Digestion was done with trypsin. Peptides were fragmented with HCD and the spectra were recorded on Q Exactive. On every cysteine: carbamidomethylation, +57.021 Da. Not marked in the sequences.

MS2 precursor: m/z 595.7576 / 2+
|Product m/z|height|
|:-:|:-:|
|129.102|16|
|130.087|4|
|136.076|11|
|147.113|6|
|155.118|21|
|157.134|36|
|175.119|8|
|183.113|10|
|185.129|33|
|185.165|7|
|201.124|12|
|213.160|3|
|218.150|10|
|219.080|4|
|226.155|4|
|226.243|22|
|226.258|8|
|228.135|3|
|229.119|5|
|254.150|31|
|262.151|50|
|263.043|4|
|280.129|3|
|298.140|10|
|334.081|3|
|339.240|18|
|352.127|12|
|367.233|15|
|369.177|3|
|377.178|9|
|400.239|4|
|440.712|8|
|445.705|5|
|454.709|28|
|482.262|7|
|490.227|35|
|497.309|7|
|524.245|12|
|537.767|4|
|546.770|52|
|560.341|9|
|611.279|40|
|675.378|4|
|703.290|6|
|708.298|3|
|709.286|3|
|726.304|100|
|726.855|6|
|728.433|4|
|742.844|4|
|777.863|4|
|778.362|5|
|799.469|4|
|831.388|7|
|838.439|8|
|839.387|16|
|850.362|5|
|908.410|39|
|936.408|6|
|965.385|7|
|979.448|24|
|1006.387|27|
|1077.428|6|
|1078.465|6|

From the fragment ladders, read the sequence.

The precursor at m/z 595.7576 with charge 2+ has a neutral mass of 1189.501 Da.

In the y series, reading runs from the C-terminus and begins at water plus a proton (19.018):
y1 175.119: +156.101 = R
y2 262.151: +87.032 = S
y3 377.178: +115.027 = D
y4 524.245: +147.067 = F
y5 611.279: +87.034 = S
y6 726.304: +115.025 = D
y7 839.387: +113.083 = L/I
y8 1006.387: +167.000 = S(+79.97)
y9 1077.428: +71.041 = A
Delta (MH+ - last y): 113.08 = L/I

Take a proton (1.007) as the start and read the b series from the N-terminus:
b2 185.129: +184.122 = maybe A + L/I; order not shown
b3 352.127: +166.998 = S(+79.97)

Match: LAS[+79.9663]IDSFDSR, calculated mass 1189.502 Da. Note that the steps do not separate L from I.

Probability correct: 99%
Explained peaks: y6 = 726.304 | precursor-H3PO4^2+ = 546.770 | y2 = 262.151 | y5 = 611.279 | y8-H3PO4 = 908.410 | a2 = 157.134 | y9-H3PO4^2+ = 490.227 | b2 = 185.129 | b3-H3PO4 = 254.150 | y8-H3PO4^2+ = 454.709 | y8 = 1006.387 | y9-H3PO4 = 979.448 | y7 = 839.387 | b4-H3PO4 = 367.233 | b3 = 352.127 | y4 = 524.245 | internal-ID-CO = 201.124 | y3 = 377.178 | y1 = 175.119 | b8-H3PO4 = 831.388 | b5-H3PO4 = 482.262 | y9 = 1077.428 | internal-ID = 229.119 | y6-NH3 = 709.286 | y6-H2O = 708.298